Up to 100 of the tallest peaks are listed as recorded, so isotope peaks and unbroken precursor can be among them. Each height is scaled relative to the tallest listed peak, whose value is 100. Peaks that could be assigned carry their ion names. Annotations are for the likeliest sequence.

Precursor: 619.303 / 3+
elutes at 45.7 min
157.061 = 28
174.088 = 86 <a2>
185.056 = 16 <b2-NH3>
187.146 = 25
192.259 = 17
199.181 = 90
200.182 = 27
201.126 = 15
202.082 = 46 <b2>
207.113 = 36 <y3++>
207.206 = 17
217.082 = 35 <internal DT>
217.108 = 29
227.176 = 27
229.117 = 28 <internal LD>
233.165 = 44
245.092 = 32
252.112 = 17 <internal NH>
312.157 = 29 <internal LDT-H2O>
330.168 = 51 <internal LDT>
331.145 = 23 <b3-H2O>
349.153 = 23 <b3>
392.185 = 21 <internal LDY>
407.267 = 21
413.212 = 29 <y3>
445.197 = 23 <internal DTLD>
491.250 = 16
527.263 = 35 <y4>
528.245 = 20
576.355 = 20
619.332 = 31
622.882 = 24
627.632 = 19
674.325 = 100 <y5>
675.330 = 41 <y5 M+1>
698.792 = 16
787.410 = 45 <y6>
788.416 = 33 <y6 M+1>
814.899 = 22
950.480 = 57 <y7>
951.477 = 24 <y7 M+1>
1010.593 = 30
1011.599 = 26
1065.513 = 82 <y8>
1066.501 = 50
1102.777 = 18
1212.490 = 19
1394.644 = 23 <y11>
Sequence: NSFLDTLDYIFNHEK
How sure: confident
Runners-up: none close
Mods: none; Chemical formula: C85H122N20O27; Calculated mass: 1854.8788 Da; Share of listed intensity explained: 57%; Precursor neutral mass: 1854.887 Da; Residues whose order the peaks leave open: N1-S2, D5-L7, H13-K15

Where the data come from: The sample: organism: Plasmodium falciparum; strain: NF54; extract: streptavidin pull-down of biotinylated proteins; method: nanoLC-MS/MS Orbitrap Exploris 480 DDA positive mode. The protease used was trypsin. For these spectra the fragmentation method was HCD.